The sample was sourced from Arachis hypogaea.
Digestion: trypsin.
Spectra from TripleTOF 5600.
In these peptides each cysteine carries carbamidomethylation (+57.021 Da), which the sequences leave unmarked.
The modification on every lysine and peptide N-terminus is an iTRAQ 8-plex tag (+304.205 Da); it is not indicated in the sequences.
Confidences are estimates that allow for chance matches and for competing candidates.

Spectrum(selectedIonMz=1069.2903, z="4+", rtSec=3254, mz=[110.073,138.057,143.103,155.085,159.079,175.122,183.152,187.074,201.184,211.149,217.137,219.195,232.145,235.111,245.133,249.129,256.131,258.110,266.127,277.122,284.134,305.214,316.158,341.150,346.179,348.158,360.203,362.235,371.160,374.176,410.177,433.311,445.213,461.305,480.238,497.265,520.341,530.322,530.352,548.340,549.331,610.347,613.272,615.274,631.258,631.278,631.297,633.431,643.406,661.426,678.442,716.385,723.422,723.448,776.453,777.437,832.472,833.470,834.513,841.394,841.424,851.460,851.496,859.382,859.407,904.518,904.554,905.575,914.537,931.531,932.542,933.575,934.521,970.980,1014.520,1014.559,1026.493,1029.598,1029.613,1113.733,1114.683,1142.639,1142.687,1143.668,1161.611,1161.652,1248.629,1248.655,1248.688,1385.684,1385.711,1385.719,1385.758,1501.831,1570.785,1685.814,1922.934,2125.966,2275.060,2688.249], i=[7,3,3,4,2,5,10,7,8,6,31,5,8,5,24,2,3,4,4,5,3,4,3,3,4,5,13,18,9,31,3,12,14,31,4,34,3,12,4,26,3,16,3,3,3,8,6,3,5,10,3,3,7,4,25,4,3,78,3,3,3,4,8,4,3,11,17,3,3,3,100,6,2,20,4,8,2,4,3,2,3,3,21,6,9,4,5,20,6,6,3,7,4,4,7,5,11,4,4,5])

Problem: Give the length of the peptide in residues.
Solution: Its length is 37 residues.

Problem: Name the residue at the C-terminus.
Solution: R, arginine.

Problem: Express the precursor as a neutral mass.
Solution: 4273.132 Da [(m/z − 1.00728) × 4].

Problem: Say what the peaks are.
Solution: 175.122 (y1 +R) | 232.145 (y2 +G) | 360.203 (y3 +Q) | 497.265 (y4 +H) | 249.129 (y4++) | 610.347 (y5 +I) | 723.422 (y6 +L) | 851.496 (y7 +Q) | 1014.559 (y8 +Y) | 1161.611 (y9 +F) | 1248.655 (y10 +S) | 1385.711 (y11 +H) | 1570.785 (y13 +GQ) | 1685.814 (y14 +N(deam)) | 970.980 (y17++ +PGT) | 2688.249 (y24) | 362.235 (b1 +G) | 461.305 (b2 +V) | 548.340 (b3 +S) | 661.426 (b4 +I) | 776.453 (b5 +D) | 833.470 (b6 +G) | 932.542 (b7 +V) | 1029.598 (b8 +P) | 1142.687 (b9 +L) | 480.238 (y4-NH3) | 1922.934 (y17-H2O) | 1026.493 (y18-H2O++) | 530.322 (b3-H2O) | 643.406 (b4-H2O) | 914.537 (b7-H2O) | 433.311 (a2) | 520.341 (a3) | 633.431 (a4) | 904.554 (a7) | 1114.683 (a9) | 159.079 (int GT) | 187.074 (int GE) | 217.137 (int PF-CO) | 235.111 (int SF) | 245.133 (int PF) | 256.131 (int PGT) | 258.110 (int EAG) | 266.127 (int QH) | 277.122 (int FE) | 341.150 (int GEPG) | 348.158 (int FEA) | 371.160 (int PGTN(deam)) | 374.176 (int PFE) | 445.213 (int PFEA) | 631.278 (int PFEAGE) | 110.073 (imm H) | 305.214 (cleaved tag)

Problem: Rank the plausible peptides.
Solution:
  GVSIDGVPLPFEAGEIDFGEPGTN(deam)GQHSFYQLIHQGR | fairly high, 95%

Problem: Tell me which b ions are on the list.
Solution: b1, b2, b3, b4, b5, b6, b7, b8 and b9.

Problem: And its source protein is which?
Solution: Glucose-6-phosphate isomerase (Ahy_B10g105390, A0A444X813), residues 365 to 401 (not unique: other genes encoding it, 1).